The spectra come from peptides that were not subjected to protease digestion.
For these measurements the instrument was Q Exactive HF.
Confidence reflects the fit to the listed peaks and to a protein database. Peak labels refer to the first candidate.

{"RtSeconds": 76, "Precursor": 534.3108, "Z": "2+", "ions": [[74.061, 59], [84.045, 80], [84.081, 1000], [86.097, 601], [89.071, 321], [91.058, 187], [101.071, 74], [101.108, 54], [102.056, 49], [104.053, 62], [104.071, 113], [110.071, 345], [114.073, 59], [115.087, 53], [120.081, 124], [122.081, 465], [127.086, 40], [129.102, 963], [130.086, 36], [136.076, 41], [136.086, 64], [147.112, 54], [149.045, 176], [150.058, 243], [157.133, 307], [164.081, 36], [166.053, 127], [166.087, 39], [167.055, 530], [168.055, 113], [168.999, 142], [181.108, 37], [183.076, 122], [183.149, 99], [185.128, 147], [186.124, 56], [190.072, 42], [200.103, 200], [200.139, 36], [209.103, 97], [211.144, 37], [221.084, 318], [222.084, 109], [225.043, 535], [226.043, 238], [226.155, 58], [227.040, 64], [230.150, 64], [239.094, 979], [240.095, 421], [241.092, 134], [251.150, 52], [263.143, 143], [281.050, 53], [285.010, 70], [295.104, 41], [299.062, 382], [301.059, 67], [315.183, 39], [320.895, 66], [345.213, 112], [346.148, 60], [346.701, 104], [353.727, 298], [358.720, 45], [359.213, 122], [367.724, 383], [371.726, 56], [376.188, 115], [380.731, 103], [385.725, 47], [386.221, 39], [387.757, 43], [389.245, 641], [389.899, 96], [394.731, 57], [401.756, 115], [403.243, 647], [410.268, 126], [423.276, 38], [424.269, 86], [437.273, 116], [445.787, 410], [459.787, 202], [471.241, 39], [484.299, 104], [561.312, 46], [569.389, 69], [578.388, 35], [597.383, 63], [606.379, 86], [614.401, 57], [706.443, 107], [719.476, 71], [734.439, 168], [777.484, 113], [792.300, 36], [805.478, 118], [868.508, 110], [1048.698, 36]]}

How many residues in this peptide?
Residue count: 9.

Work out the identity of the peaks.
84.045 [imm(Q-NH3)], 84.081 [imm(K-NH3)], 86.097 [imm(L/I)], 101.071 [imm(Q)], 101.108 [imm(K)], 104.053 [imm(M)], 110.071 [imm(H)], 150.058 [y1], 183.076 [b2-NH3], 200.103 [b2], 263.143 [y2], 358.720 [b6-H2O++], 359.213 [b6-NH3++], 367.724 [b6++], 394.731 [b7-NH3++], 403.243 [b7++], 459.787 [b8++], 471.241 [y4], 484.299 [b4], 569.389 [a5], 597.383 [b5], 706.443 [a6], 734.439 [b6], 777.484 [a7], 805.478 [b7]

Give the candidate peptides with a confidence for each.
1. AQKRIHALM	0.99

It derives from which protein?
Regulator of G-protein signaling 5 (RGS5, O15539), residues 154 to 162.